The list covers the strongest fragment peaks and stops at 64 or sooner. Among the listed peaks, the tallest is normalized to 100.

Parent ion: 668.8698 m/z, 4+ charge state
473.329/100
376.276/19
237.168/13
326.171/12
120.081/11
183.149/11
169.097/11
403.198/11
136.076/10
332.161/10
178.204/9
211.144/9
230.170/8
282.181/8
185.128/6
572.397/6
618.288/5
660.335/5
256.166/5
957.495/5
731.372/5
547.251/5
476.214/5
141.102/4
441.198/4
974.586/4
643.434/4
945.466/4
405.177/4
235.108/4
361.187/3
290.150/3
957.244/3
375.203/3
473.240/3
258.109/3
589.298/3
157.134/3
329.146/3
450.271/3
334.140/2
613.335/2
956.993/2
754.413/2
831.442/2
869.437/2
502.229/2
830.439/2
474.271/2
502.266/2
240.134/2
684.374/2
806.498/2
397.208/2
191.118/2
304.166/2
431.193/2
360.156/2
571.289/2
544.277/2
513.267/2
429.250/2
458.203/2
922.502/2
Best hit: IAAFADAAVDPIDFPLAPAYAVPK[+229.1629], probability 99%
Modified residues: a TMT 6/10/11-plex tag on K24
Error: +1.4 ppm
Bond coverage: 14 of 23
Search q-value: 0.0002
Taxon: Mus musculus
Residues whose order the peaks leave open: I1-A2, F4-A5, P11-A17, P18-A19
Peak labels: 120.081 = immonium F; 136.076 = immonium Y; 141.102 = int(AP-CO); 157.134 = a_2; 169.097 = int(AP); 183.149 = int(PI-CO); 185.128 = b_2; 211.144 = int(PI); 230.170 = whole tag; 235.108 = int(AY); 237.168 = y_2^2; 240.134 = int(APA); 256.166 = b_3; 258.109 = int(ADA); 282.181 = int(PLA); 290.150 = int(AAF); 326.171 = int(DPI); 329.146 = int(ADAA); 332.161 = int(PAY); 334.140 = int(FAD); 360.156 = int(DFP); 361.187 = int(AAFA); 376.276 = y_1; 403.198 = int(APAY); 405.177 = int(AFAD); 429.250 = int(FPLA); 441.198 = int(DPID); 450.271 = int(PLAPA); 473.240 = int(PIDF); 473.329 = y_2; 474.271 = b_5; 502.266 = int(PAYAV); 571.289 = b_6-H2O; 572.397 = y_3; 589.298 = b_6; 613.335 = int(PLAPAY); 643.434 = y_4; 660.335 = b_7; 731.372 = b_8; 806.498 = y_5; 830.439 = b_9; 831.442 = b_9 iso1; 945.466 = b_10; 974.586 = y_7

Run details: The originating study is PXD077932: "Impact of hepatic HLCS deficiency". The sample under study is from Mus musculus. Conditions of this sample: run type: fraction series; material: liver; genotype: Hlcs floxed; time: 24 h fasted; tmt mix: eGFP-injected control and iCre-injected Hlcs liver knockout; fraction: 5. Peptides were produced with trypsin as the protease. How were the spectra acquired? On Orbitrap Fusion Lumos, using HCD.